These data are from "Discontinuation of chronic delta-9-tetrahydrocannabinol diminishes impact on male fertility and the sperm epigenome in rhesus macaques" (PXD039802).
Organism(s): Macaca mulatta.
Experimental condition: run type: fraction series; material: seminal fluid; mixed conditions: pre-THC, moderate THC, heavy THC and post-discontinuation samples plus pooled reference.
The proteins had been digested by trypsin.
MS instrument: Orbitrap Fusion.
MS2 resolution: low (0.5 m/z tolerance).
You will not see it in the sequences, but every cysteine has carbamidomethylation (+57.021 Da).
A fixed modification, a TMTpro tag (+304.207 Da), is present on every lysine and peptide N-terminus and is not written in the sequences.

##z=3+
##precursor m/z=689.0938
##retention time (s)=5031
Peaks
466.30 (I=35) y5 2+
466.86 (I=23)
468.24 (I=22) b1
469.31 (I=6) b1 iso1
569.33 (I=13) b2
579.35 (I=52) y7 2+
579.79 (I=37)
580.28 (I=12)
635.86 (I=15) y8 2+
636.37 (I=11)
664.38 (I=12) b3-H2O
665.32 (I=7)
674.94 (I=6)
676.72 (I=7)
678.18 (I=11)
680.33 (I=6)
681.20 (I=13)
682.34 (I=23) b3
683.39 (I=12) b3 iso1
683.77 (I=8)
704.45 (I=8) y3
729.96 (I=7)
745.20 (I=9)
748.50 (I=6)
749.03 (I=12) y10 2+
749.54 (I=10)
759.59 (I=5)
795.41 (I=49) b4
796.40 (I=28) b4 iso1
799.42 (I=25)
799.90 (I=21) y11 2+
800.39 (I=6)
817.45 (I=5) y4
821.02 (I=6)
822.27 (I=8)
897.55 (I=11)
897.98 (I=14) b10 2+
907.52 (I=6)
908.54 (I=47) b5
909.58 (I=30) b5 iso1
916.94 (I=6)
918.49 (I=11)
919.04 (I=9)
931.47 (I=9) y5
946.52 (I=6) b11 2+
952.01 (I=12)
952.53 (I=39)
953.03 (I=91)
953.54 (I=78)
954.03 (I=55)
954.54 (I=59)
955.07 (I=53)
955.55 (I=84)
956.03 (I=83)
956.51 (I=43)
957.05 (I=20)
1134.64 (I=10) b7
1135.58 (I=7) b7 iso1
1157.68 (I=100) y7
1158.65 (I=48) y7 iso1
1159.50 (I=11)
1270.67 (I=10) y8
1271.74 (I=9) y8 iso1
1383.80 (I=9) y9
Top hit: YTIIIPENLKPR (99%)
Modified residues: only the fixed ones | Explained intensity: 41% | Backbone bonds with an ion: 10 of 11 | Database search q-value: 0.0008 | Observed mass: 2064.260 Da | Order not shown by the fragments: P6-E7